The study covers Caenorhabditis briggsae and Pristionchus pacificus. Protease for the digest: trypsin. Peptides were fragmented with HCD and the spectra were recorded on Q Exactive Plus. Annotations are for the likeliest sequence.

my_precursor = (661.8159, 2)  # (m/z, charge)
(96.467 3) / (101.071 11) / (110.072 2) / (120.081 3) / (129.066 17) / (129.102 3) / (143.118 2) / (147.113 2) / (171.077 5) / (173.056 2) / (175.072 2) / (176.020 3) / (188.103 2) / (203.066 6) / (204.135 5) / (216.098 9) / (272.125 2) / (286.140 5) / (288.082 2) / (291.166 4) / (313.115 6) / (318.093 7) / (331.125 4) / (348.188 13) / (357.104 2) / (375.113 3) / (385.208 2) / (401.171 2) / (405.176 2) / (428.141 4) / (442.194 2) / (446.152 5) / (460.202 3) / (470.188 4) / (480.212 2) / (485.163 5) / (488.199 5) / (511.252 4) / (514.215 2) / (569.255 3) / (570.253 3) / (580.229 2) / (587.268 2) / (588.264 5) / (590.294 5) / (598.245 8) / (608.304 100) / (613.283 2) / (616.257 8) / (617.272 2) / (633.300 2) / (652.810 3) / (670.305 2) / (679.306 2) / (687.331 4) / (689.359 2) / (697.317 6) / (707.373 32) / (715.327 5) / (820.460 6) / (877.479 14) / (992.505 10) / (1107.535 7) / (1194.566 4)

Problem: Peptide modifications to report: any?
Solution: Nope.

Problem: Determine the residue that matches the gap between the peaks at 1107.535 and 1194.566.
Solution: The gap comes to 87.031. The residue that fits is serine (S), residue mass 87.032.

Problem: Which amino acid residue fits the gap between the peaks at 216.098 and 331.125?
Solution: Here the gap is 115.027, a match for aspartate (D) with its residue mass of 115.027.

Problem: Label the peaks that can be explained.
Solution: 101.071 = a2; 129.066 = b2; 129.102 = y1-H2O; 147.113 = y1; 173.056 = internal DG; 175.072 = internal SD-CO; 188.103 = a3; 203.066 = internal SD; 204.135 = y2; 216.098 = b3; 286.140 = internal DGL; 288.082 = internal DDG; 291.166 = y3; 313.115 = b4-H2O; 318.093 = internal SDD; 331.125 = b4; 348.188 = y4; 375.113 = internal SDDG; 385.208 = internal DGLV; 405.176 = internal PYGS; 428.141 = b5-H2O; 446.152 = b5; 485.163 = b6-H2O; 511.252 = y5; 588.264 = a7; 590.294 = y6-H2O; 598.245 = b7-H2O; 608.304 = y6; 616.257 = b7; 633.300 = y13(2+); 652.810 = precursor-H2O(2+); 687.331 = a8; 689.359 = y7-H2O; 697.317 = b8-H2O; 707.373 = y7; 715.327 = b8; 820.460 = y8; 877.479 = y9; 992.505 = y10; 1107.535 = y11; 1194.566 = y12

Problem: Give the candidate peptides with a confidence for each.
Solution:
  GASDDGLVPYGSGK - high

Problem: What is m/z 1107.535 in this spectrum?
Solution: The peak at m/z 1107.535 comes from y11, that is, the last 11 residues (DDGLVPYGSGK), charge 1+.